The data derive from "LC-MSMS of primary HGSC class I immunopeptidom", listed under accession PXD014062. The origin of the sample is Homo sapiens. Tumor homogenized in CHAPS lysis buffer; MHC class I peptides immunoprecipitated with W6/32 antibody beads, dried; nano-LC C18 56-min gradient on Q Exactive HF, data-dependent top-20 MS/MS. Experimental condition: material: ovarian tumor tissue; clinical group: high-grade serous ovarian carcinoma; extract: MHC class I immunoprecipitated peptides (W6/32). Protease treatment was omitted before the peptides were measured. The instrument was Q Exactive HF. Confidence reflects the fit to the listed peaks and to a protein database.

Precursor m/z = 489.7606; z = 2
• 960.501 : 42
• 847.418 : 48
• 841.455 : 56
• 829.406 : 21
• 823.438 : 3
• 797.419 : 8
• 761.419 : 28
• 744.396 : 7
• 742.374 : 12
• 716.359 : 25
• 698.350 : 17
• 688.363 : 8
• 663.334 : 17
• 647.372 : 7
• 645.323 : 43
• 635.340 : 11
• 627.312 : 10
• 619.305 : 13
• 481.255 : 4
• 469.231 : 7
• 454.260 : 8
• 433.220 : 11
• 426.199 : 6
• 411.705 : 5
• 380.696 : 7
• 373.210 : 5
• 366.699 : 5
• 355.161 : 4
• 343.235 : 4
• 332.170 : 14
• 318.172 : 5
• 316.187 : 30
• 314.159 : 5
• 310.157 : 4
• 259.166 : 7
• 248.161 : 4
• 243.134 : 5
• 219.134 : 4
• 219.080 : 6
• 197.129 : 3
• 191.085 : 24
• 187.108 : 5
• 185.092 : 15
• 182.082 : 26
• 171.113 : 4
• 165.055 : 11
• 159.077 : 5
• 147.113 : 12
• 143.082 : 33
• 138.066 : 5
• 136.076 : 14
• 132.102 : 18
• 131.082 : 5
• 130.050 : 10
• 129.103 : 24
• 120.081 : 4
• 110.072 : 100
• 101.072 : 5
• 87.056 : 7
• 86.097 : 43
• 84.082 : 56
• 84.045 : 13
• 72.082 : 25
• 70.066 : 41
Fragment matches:
immonium H	110.07
y8	841.46
b8	847.42
immonium L/I	86.10
b6-18	645.32
immonium P	70.07
y3	316.19
b8-18	829.41
y1	132.10
b6	663.33
int PS	185.09
b6^2	332.17
b7-18	742.37
a6	635.34
y7	744.40
b7^2	380.70
immonium N	87.06
b3-18	373.21
y2	219.13
y8-18	823.44
Top hit: HPRGNTPSL
Confidence: 99%
Runners-up: none in contention
Modifications: none | Formula: C41H67N15O13 | Precursor mass error: +2.4 ppm | Bonds covered: 5 of 8 | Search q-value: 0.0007 | Taxon: Homo sapiens | Observed mass: 977.507 Da | Order not shown by the fragments: R3-T6